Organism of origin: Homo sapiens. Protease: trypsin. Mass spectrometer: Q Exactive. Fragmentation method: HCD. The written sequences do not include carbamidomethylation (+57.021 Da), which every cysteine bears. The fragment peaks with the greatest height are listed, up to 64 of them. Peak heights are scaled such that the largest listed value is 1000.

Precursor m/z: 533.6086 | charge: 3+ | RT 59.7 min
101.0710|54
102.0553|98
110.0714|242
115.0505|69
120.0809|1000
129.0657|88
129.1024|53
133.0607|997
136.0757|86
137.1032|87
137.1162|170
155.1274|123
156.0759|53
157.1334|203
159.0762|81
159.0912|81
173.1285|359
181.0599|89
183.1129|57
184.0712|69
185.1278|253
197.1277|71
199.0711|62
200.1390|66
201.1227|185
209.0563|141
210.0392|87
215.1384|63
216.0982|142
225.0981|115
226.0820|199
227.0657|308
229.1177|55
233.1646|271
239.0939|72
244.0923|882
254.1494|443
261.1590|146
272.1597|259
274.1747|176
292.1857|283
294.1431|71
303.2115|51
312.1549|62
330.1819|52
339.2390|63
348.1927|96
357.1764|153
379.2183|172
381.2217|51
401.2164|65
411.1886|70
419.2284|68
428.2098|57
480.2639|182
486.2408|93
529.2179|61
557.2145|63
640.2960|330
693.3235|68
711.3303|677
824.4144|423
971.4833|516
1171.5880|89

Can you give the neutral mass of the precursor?
M = (m/z − 1.00728) × 3 = 1597.804 Da.

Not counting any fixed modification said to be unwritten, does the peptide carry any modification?
Yes, it bears a heavy SILAC label on K14.

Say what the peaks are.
[(155.1274, "y1 +K(+8)"), (292.1857, "y2 +H"), (379.2183, "y3 +S"), (480.2639, "y4 +T"), (640.2960, "y5 +C"), (711.3303, "y6 +A"), (824.4144, "y7 +L"), (971.4833, "y8 +F"), (486.2408, "y8^2+"), (1171.5880, "y10 +SI"), (244.0923, "b2 +DQ"), (357.1764, "b3 +L"), (428.2098, "b4 +A"), (137.1162, "y1-H2O"), (274.1747, "y2-H2O"), (693.3235, "y6-H2O"), (226.0820, "b2-H2O"), (227.0657, "b2-NH3"), (411.1886, "b4-NH3"), (216.0982, "a2"), (157.1334, "int. LA-CO"), (159.0762, "int. AS"), (173.1285, "int. SI-CO"), (183.1129, "int. SI-H2O"), (185.1278, "int. LA"), (201.1227, "int. SI"), (225.0981, "int. SH"), (233.1646, "int. IF-CO"), (254.1494, "int. LAS-H2O"), (261.1590, "int. IF"), (272.1597, "int. LAS"), (330.1819, "int. SIF-H2O"), (348.1927, "int. SIF"), (419.2284, "int. ASIF"), (101.0710, "imm(Q)"), (110.0714, "imm(H)"), (120.0809, "imm(F)")]

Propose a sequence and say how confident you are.
- DQLASIFLACTSHK(+8)	near certain

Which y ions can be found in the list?
y1, y2, y3, y4, y5, y6, y7, y8 and y10.